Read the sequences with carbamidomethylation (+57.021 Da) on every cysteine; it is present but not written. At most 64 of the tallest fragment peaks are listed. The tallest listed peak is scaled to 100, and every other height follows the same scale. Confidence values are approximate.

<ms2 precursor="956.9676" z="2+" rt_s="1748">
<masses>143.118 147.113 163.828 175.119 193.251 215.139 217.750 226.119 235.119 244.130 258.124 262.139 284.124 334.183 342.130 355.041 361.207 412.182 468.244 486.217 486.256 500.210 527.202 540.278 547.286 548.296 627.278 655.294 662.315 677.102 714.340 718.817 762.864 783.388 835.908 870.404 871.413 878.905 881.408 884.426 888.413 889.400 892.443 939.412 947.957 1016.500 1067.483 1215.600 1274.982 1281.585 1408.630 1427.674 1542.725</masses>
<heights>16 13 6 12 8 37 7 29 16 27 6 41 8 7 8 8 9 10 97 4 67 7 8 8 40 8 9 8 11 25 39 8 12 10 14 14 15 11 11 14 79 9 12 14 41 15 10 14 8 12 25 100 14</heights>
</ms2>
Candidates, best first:
  EIKDPDAQKPEDWVDK (very strong, 99%)
Mods: none; Formula: C84H129N21O30; Error: -0.4 ppm; Protein match: Calreticulin (PHATRDRAFT_41172, B7GDH4); Protein positions: 214-229; Precursor neutral mass: 1911.921 Da; Order not fixed by the main ion series: P5-D6, A7-Q8, P10-E11
Ion assignments: y(1) 147.11 | y(2) 262.14 | y(3) 361.21 | y(4) 547.29 | y(5) 662.32 | y(7) 888.41 | y(8) 1016.50 | y(10) 1215.60 | y(12) 1427.67 | y(12)^2 714.34 | y(13) 1542.73 | y(14)^2 835.91 | y(15)^2 892.44 | b(4) 486.26 | y(2)-H2O 244.13 | y(7)-H2O 870.40 | y(13)-H2O^2 762.86 | b(4)-H2O 468.24 | a(2) 215.14 | precursor-H2O^2 947.96 | int(PDA) 284.12 | int(PED) 342.13 | int(PDAQ) 412.18 | int(PDAQK) 540.28 | int(PEDWV) 627.28 | y(7)-H2O iso1 871.41

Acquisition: Sample from Phaeodactylum tricornutum. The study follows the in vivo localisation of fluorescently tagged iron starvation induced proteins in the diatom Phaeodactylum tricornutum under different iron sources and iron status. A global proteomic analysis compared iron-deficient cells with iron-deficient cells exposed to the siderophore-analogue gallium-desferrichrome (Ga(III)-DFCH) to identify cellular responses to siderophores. Experimental condition: material: cells. The enzyme used for digestion was trypsin. Mass spectrometer used: Q Exactive Plus.